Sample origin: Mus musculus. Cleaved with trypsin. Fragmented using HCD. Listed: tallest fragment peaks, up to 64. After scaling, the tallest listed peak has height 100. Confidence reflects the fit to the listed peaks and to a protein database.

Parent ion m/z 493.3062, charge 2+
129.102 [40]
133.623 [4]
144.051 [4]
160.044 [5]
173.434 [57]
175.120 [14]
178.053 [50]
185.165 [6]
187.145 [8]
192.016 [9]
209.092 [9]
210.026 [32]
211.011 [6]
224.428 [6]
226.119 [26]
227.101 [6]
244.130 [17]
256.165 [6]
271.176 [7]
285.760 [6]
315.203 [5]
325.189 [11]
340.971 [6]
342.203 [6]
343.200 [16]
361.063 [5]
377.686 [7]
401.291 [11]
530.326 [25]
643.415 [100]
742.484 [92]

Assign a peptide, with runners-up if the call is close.
DKVIEILR (high, 99%)

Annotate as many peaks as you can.
y1 (175.120), b2-H2O (226.119), b2-NH3 (227.101), b2 (244.130), y2-NH3 (271.176), a3 (315.203), b3-H2O (325.189), internal-VIE (342.203), b3 (343.200), y3 (401.291), y4 (530.326), y5 (643.415), y6 (742.484)